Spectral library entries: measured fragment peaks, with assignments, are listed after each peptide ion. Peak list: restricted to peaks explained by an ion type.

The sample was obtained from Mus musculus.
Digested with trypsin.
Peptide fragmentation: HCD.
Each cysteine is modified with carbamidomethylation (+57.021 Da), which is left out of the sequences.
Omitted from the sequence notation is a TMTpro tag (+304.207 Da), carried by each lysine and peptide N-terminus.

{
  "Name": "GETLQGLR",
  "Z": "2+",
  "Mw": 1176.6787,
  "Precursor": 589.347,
  "msms": [[158.092, 33, "y1-17"], [175.119, 100, "y1"], [271.176, 13, "y2-17"], [328.198, 28, "y3-17"], [456.256, 12, "y4-17"], [491.279, 31, "b2"], [580.341, 39, "precursor-18^2"], [592.326, 39, "b3"], [687.415, 63, "y6"], [705.410, 50, "b4"], [833.468, 51, "b5"], [890.490, 61, "b6"], [1003.567, 30, "b7"]]
}
Reliability: secure, 99%

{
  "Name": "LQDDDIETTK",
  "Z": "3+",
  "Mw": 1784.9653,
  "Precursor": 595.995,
  "msms": [[175.108, 2, "int. TT-28"], [185.092, 4, "int. TT-18"], [203.102, 2, "int. TT"], [231.061, 4, "int. DD"], [243.134, 2, "int. IE"], [276.687, 3, "y2^2"], [305.214, 3, "tag ion"], [346.088, 5, "int. DDD"], [418.298, 14, "b1"], [451.320, 34, "y1"], [534.357, 3, "y2-18"], [546.357, 13, "b2"], [552.367, 26, "y2"], [653.414, 28, "y3"], [661.383, 5, "b3"], [764.446, 9, "y4-18"], [776.410, 7, "b4"], [782.457, 17, "y4"], [873.425, 2, "b5-18"], [891.436, 100, "b5"], [1004.520, 18, "b6"], [1133.563, 10, "b7"]]
}
Reliability: secure, 99%

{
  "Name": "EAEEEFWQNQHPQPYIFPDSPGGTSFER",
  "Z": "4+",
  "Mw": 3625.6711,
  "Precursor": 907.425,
  "msms": [[120.081, 93, "Imm-F"], [159.092, 37, "Imm-W"], [175.119, 14, "y1"], [185.092, 10, "int. SP"], [213.087, 33, "int. PD"], [226.119, 13, "y3^2"], [261.123, 12, "y4-17^2"], [300.119, 29, "int. PDS"], [425.706, 19, "y8^2"], [434.257, 11, "b1"], [575.262, 17, "y11^2"], [575.763, 18, "y11^2 isotope"], [634.337, 16, "b3"], [648.796, 10, "y12^2"], [649.297, 10, "y12^2 isotope"], [696.331, 11, "y6"], [753.352, 39, "y7"], [763.379, 16, "b4"], [850.405, 82, "y8"], [866.898, 15, "b11^2"], [892.421, 51, "b5"], [937.437, 59, "y9"], [979.453, 31, "b13^2"], [979.954, 42, "b13^2 isotope"], [1039.489, 43, "b6"], [1052.463, 25, "y10"], [1109.512, 30, "b15^2"], [1110.012, 53, "b15^2 isotope"], [1149.516, 100, "y11"], [1166.054, 21, "b16^2"], [1166.555, 49, "b16^2 isotope"], [1225.576, 14, "b7"], [1296.586, 20, "y12"], [1732.791, 12, "b11"]]
}
Reliability: secure, 99%